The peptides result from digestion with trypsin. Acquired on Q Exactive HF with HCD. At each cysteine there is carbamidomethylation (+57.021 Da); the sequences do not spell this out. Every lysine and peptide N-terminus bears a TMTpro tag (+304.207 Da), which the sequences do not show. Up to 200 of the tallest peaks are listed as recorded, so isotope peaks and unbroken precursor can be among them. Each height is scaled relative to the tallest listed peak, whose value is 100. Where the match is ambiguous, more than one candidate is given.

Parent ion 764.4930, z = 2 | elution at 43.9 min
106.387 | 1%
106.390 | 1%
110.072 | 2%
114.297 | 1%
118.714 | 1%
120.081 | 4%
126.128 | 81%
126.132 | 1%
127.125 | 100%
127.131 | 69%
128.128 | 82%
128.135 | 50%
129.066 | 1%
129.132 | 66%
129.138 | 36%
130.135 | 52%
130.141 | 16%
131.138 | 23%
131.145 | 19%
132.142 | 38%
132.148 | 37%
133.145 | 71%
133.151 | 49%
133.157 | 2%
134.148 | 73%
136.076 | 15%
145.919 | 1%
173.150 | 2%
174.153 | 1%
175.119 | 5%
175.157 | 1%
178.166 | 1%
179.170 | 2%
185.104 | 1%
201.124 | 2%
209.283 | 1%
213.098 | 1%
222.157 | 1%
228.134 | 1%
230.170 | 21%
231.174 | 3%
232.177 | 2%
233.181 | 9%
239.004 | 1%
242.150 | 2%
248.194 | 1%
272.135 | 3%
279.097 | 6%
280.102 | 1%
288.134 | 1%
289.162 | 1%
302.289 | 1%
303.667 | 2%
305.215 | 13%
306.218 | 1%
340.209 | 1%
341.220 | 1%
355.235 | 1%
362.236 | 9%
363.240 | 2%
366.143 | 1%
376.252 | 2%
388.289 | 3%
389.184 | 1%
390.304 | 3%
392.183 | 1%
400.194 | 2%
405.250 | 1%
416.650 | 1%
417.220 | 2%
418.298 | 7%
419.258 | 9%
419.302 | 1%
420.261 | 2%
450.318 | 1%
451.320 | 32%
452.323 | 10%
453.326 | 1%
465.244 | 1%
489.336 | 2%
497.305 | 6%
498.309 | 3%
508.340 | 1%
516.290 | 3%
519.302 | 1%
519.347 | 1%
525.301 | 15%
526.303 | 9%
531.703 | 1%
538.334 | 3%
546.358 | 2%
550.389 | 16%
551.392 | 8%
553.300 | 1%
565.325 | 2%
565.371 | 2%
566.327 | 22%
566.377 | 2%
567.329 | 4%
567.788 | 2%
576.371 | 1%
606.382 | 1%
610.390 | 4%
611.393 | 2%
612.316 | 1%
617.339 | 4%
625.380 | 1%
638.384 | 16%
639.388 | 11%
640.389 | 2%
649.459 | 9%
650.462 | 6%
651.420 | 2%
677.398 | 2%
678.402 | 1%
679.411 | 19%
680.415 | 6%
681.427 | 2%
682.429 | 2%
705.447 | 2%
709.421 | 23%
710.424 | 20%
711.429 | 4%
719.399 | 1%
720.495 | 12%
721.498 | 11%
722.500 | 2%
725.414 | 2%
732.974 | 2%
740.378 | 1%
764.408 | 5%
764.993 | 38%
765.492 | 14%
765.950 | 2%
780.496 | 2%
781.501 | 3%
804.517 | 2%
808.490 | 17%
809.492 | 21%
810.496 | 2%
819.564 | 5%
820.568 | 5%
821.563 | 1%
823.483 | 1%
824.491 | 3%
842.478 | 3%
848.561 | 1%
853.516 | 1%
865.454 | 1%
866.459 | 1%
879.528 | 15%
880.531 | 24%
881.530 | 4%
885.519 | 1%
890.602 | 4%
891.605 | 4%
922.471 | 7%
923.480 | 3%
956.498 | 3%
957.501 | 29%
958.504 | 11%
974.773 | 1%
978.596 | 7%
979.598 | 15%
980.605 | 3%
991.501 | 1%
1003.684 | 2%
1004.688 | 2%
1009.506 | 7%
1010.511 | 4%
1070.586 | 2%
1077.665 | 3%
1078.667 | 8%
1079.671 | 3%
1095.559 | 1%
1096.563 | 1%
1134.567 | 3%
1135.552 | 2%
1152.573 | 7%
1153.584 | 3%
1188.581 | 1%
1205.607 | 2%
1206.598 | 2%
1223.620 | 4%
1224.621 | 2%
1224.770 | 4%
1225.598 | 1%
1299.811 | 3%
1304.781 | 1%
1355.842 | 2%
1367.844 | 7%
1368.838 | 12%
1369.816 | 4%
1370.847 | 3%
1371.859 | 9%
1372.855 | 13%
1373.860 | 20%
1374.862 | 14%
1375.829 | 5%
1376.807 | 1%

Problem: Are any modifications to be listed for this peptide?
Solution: Nope.

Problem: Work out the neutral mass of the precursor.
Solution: Neutral mass: 1526.971 Da; formula: (m/z − 1.00728) × 2.

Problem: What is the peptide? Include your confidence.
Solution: GYLAVAVVK (prob. 99%)

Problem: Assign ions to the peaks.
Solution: 126.128 (reporter); 126.132 (reporter); 127.125 (reporter); 127.131 (reporter); 128.128 (reporter); 128.135 (reporter); 129.132 (reporter); 129.138 (reporter); 130.135 (reporter); 130.141 (reporter); 131.138 (reporter); 131.145 (reporter); 132.142 (reporter); 132.148 (reporter); 133.145 (reporter); 133.151 (reporter); 133.157 (reporter); 134.148 (reporter); 136.076 (imm Y); 242.150 (internal-AVA); 305.215 (whole tag); 306.218 (whole tag M+1); 341.220 (internal-AVAV); 355.235 (internal-LAVA); 362.236 (b1); 363.240 (b1 M+1); 451.320 (y1); 452.323 (y1 M+1); 453.326 (y1 M+2); 497.305 (a2); 498.309 (a2 M+1); 525.301 (b2); 526.303 (b2 M+1); 550.389 (y2); 551.392 (y2 M+1); 610.390 (a3); 611.393 (a3 M+1); 638.384 (b3); 639.388 (b3 M+1); 640.389 (b3 M+2); 649.459 (y3); 650.462 (y3 M+1); 681.427 (a4); 709.421 (b4); 710.424 (b4 M+1); 711.429 (b4 M+2); 720.495 (y4); 721.498 (y4 M+1); 722.500 (y4 M+2); 780.496 (a5); 808.490 (b5); 819.564 (y5); 820.568 (y5 M+1); 879.528 (b6); 890.602 (y6); 978.596 (b7); 1003.684 (y7); 1004.688 (y7 M+1); 1077.665 (b8)

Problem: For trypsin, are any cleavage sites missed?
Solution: None present.